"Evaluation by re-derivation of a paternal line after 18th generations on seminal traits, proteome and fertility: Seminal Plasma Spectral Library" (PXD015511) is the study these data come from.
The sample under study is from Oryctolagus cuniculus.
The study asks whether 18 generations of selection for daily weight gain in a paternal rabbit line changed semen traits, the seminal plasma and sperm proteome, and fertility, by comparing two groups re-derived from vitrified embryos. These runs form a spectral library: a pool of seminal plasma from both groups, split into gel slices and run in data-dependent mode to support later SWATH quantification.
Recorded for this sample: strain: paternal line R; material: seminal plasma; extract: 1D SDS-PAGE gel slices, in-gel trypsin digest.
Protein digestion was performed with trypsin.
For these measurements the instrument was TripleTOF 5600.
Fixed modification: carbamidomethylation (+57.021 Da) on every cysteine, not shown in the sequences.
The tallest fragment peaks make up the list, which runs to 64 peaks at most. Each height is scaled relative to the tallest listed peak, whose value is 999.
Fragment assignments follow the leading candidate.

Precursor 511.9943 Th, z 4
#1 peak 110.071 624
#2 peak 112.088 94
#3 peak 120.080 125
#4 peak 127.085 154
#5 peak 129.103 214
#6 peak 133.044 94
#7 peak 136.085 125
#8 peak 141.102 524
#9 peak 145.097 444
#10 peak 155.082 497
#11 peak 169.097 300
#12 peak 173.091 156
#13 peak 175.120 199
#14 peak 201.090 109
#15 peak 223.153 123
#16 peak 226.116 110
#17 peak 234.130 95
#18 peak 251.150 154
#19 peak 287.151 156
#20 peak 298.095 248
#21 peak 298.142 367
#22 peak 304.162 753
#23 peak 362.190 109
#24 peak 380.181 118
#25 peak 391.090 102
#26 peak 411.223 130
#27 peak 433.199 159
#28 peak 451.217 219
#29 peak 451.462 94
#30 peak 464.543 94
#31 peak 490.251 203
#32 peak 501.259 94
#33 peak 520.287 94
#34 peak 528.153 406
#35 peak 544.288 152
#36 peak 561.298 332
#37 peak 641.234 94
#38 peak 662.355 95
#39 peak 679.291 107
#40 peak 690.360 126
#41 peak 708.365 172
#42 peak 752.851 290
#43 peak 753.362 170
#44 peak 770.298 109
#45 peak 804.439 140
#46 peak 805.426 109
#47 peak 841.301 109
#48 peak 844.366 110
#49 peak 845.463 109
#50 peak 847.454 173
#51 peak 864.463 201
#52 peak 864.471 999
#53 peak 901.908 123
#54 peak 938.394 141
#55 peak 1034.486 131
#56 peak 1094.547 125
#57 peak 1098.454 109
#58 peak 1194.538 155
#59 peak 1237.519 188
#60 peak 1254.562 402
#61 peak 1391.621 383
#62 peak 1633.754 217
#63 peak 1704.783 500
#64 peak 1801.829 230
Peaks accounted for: y1 = 175.120, y2 = 304.162, y3 = 433.199, y4 = 561.298, y6 = 864.471, y7++ = 490.251, y9 = 1254.562, y10 = 1391.621, y10+++ = 464.543, y11++ = 752.851, y12 = 1633.754, y13 = 1704.783, y14 = 1801.829, b2 = 173.091, y6-NH3 = 847.454, y9-NH3 = 1237.519, y13-NH3++ = 844.366, b2-H2O = 155.082, b3-H2O = 226.116, a2 = 145.097, internal AP-CO = 141.102, internal AP = 169.097, internal LH = 251.150, internal HC = 298.095, internal PAE = 298.142, internal CDD = 391.090, internal PAEL = 411.223, internal HCDD = 528.153, imm. H = 110.071, imm. R-NH3 = 112.088, imm. F = 120.080, imm. C(cam) = 133.044
Best hit: ATAPAELHCDDFRKEER, 99%
Error: +2.4 ppm
Intensity explained: 70%
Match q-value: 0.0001
Protein match: Serine peptidase inhibitor Kazal type 5 (SPINK5, G1SVW2)
Species: Oryctolagus cuniculus
Measured neutral mass: 2043.948 Da
Order taken from the database: A1-T2, C9-D10, F12-R13